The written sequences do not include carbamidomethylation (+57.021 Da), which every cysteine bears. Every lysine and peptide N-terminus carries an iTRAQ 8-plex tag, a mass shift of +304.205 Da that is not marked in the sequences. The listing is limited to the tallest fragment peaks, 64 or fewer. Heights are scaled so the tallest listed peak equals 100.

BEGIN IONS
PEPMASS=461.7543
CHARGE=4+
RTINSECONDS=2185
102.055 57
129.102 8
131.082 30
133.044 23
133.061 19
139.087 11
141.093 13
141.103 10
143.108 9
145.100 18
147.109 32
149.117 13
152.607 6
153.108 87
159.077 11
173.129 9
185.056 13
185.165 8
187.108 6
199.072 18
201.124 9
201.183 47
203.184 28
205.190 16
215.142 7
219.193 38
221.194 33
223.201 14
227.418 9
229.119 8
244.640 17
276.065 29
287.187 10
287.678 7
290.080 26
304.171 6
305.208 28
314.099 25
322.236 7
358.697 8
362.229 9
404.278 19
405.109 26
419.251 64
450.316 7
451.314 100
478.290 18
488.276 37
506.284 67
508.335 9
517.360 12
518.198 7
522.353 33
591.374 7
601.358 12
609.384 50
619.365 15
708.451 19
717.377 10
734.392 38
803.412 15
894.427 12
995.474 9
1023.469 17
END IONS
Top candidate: NSLDCEIVSAK (near certain)
Modifications: only the fixed ones | Molecular formula: C64[13C]14H134N20[15N]2O26S | Monoisotopic mass: 1842.9971 Da | Matched intensity: 44% | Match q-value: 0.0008 | Neutral mass: 1842.988 Da | Residues the ladder does not order: none
Peak annotations:
immonium E 102.055
immonium C(cam) 133.044
tag ion 305.208
b1 419.251
y1 451.314
a2 478.290
b2-H2O 488.276
b2 506.284
y2 522.353
a3 591.374
b3-H2O 601.358
y3 609.384
b3 619.365
y4 708.451
b4-NH3 717.377
b4 734.392
b5 894.427
a6 995.474
b6 1023.469

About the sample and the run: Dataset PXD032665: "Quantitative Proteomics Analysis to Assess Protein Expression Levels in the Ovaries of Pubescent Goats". The material is from Capra hircus. Experimental condition: strain: Anhui white goat; material: ovary; itraq mix: prepubertal and pubertal ovaries. The enzyme used for digestion was trypsin. Source instrument: Q Exactive HF.